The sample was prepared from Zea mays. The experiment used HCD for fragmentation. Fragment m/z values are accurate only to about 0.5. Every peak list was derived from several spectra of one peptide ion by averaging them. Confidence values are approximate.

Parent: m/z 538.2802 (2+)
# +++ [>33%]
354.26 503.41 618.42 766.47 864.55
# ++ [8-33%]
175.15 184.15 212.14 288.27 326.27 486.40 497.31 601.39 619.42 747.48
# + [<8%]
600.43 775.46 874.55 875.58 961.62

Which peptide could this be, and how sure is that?
NPVFDQSLR
Match confidence: almost certain, 99%
Also possible: n/a

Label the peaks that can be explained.
| m/z | ion |
|---|---|
| 503.41 | y(4) |
| 618.42 | y(5) |
| 864.55 | y(7) |
| 212.14 | b(2) |
| 175.15 | y(1) |
| 486.40 | y(4)-NH3 |
| 619.42 | y(5) M+1 |
| 184.15 | a(2) |
| 601.39 | y(5)-NH3 |
| 747.48 | y(6)-H2O |
| 288.27 | y(2) |
| 961.62 | y(8) |
| 600.43 | y(5)-H2O |

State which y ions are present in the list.
y1, y2, y4, y5, y7 and y8.

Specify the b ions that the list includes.
b2.

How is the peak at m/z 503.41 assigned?
The m/z 503.41 peak is y(4), meaning the last 4 residues (QSLR), charge 1+.